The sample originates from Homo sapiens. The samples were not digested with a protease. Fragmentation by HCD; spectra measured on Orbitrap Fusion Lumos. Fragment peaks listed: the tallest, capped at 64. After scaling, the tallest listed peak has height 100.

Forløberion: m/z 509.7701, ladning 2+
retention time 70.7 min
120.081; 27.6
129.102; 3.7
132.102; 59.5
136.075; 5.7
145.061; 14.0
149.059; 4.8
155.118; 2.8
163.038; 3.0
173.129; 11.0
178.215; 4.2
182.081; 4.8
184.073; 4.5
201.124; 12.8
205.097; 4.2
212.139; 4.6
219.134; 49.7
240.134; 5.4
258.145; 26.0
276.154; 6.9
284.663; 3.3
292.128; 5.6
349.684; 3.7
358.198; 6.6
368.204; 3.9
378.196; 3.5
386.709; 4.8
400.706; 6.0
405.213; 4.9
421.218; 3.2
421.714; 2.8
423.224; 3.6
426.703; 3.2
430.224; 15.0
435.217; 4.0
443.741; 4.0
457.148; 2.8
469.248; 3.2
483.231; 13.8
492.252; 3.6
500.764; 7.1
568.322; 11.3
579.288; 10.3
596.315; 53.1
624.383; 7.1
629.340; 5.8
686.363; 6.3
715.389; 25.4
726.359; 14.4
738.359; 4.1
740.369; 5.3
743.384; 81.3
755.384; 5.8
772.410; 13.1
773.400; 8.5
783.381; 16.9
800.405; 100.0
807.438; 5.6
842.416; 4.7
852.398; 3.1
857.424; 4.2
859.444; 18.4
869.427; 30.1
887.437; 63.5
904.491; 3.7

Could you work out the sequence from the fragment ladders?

The neutral mass of the precursor (m/z 509.7701, 2+) is 1017.526 Da.

Beginning at water plus a proton (19.018), read the y ions from the C-terminus:
y1 132.102: +113.084 = L/I
y2 219.134: +87.032 = S
y3 276.154: +57.020 = G
y4 423.224: +147.070 = F
y(n) 807.438: +384.214 = a gap that this step does not resolve
y(n) 904.491: +97.053 = P
From the final y ion to the full peptide (MH+): 114.04 = N

b ladder as read from the N-terminus, with a proton (1.007) as the base:
b(n) 368.204: +367.197 = a gap that this step does not resolve
b(n) 483.231: +115.027 = D
b(n) 596.315: +113.084 = L/I
b(n) 743.384: +147.069 = F
b(n) 800.405: +57.021 = G
b(n) 887.437: +87.032 = S
Whole peptide (MH+, less water) minus the last b ion: 113.09 = L/I

Given the precursor mass, the b ion at 368.204 and the y ion at 807.438 break bonds that are 156.10 apart: R

Match: NPRDLFGSL, calculated mass 1017.524 Da. The steps do not tell L from I, so the letters chosen there are not shown by the ladders.

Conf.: almost certain, 99%
Peak identities:
120.081,immonium F
132.102,y1
145.061,GS internal
201.124,y2-H2O
205.097,FG internal
219.134,y2
258.145,y3-H2O
276.154,y3
292.128,FGS internal
368.204,b3
400.706,b7^2+
405.213,y4-H2O
423.224,y4
435.217,b8-H2O^2+
443.741,y8-H2O^2+
483.231,b4
500.764,precursor-H2O^2+
568.322,a5
579.288,b5-NH3
596.315,b5
629.340,PRDLF internal
686.363,PRDLFG internal
715.389,a6
726.359,b6-NH3
743.384,b6
772.410,a7
783.381,b7-NH3
800.405,b7
807.438,y7
859.444,a8
869.427,b8-H2O
887.437,b8
904.491,y8